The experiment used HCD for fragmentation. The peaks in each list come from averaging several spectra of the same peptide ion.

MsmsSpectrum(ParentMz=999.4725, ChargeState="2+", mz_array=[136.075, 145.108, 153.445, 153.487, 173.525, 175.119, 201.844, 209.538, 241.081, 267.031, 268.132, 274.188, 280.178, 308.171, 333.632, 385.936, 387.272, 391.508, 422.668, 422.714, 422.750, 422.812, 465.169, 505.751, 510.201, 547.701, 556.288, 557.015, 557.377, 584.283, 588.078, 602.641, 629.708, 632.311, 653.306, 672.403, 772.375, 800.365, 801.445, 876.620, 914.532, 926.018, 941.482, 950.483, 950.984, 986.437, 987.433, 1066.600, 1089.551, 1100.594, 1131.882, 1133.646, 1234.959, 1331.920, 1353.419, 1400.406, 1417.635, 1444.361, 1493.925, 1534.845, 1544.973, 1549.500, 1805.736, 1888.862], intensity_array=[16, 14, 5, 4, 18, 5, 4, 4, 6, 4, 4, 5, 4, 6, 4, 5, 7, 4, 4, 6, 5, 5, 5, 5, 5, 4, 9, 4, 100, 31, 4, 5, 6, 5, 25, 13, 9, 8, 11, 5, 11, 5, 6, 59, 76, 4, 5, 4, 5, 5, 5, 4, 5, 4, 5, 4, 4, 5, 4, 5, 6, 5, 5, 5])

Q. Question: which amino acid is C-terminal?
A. Arginine, written R.

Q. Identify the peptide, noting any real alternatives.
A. (itraq4)-YFES(ph)FGEIEDGIIVR
Confidence in the match: firm, 99%

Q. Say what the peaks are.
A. Imm-Y 136.08, intact tag 145.11, y1 175.12, y2 274.19, a1 280.18, b1 308.17, y3 387.27, a3 556.29, y5 557.38, b3 584.28, b4-H3PO4 653.31, y6 672.40, y7 801.45, y8 914.53, precursor-H3PO4(2+) 950.48, precursor-H3PO4(2+)+i 950.98, b7-H3PO4 986.44, b7-H3PO4+i 987.43, y10 1100.59